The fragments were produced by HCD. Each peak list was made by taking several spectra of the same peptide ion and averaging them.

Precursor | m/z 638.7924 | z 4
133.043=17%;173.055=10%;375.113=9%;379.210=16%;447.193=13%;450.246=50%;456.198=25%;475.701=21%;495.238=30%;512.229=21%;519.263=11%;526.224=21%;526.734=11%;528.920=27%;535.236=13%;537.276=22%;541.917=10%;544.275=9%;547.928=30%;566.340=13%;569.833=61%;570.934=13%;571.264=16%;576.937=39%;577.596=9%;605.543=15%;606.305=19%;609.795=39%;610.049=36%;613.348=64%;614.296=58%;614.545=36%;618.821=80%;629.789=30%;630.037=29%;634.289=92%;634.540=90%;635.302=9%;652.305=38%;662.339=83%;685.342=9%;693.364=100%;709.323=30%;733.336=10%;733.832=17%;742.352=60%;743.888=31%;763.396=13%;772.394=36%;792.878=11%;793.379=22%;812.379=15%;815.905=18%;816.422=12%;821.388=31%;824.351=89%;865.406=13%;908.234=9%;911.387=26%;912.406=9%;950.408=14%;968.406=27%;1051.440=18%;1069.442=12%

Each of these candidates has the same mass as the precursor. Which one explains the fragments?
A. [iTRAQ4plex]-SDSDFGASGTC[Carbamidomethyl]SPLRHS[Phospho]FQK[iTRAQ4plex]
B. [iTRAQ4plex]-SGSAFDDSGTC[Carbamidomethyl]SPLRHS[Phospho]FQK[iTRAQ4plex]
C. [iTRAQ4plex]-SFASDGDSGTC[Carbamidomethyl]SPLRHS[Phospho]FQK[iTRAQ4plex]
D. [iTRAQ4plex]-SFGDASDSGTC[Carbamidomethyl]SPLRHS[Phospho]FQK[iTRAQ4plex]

Selected: C, [iTRAQ4plex]-SFASDGDSGTC[Carbamidomethyl]SPLRHS[Phospho]FQK[iTRAQ4plex]. Totals of matched b and y ions: 15 for A, 16 for B, 21 for C and 17 for D.

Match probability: 99%
Annotation: 693.364 is y10-H3PO4²⁺, 634.289 is y15³⁺, 634.540 is p-NH3⁴⁺, 824.351 is b7, 662.339 is y9²⁺, 618.821 is y8²⁺, 613.348 is y9-H3PO4²⁺, 569.833 is y8-H3PO4²⁺, 742.352 is y10²⁺, 614.296 is p-H3PO4⁴⁺, 450.246 is b3, 576.937 is y13³⁺, 652.305 is b5, 614.545 is p-H3PO4⁴⁺ 13C, 821.388 is y12²⁺, 743.888 is y11-H3PO4²⁺, 547.928 is y12³⁺, 495.238 is y10³⁺, 709.323 is b6, 968.406 is b9, 528.920 is y11³⁺, 911.387 is b8, 537.276 is b4, 1051.440 is b10-H2O, 815.905 is y13-H3PO4²⁺, 733.832 is y10-NH3²⁺, 133.043 is imm(C(cam)), 379.210 is b2, 812.379 is y12-H2O²⁺, 950.408 is b9-H2O, 566.340 is y3, 1069.442 is b10, 519.263 is b4-H2O, 792.878 is y11²⁺, 733.336 is y4, 173.055 is int. DG, 375.113 is int. SDGD, 912.406 is b8 13C